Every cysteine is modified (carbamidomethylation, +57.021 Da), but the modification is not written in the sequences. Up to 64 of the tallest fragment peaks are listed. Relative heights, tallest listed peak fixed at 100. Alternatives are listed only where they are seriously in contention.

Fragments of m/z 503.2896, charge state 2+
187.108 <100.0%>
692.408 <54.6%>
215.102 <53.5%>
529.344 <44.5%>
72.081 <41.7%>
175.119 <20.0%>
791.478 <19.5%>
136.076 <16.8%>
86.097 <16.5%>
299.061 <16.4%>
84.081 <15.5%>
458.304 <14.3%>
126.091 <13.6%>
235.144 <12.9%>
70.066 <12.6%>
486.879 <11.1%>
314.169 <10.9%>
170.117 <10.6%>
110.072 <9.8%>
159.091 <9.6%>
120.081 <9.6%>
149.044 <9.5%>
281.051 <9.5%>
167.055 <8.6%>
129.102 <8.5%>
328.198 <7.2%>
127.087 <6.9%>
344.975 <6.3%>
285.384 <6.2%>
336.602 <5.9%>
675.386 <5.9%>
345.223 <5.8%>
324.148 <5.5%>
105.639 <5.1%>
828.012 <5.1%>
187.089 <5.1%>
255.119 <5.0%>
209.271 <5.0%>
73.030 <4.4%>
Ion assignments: y1 (175.119) | y2 (345.223) | y3 (458.304) | y4 (529.344) | y5 (692.408) | y6 (791.478) | b2 (215.102) | b3 (314.169) | y2-NH3 (328.198) | y5-NH3 (675.386) | a2 (187.108) | immonium V (72.081) | immonium L/I (86.097) | immonium K(ac)-NH3 (126.091) | immonium Y (136.076)
Peptide: DVVYALK(+42.01)R
Reliability: 99%
Calculated mass: 1004.5655 Da
Bonds covered: 6 of 7
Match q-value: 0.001
Taxon: Homo sapiens

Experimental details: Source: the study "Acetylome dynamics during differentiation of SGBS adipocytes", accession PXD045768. Sample organism: Homo sapiens. Sample details: strain: SGBS; material: differentiating adipocytes (cells); treatment: adipogenic differentiation; extract: acetyl-lysine immunoaffinity enriched peptides. Enzyme used for proteolysis: trypsin. Note that the instrument was Q Exactive HF.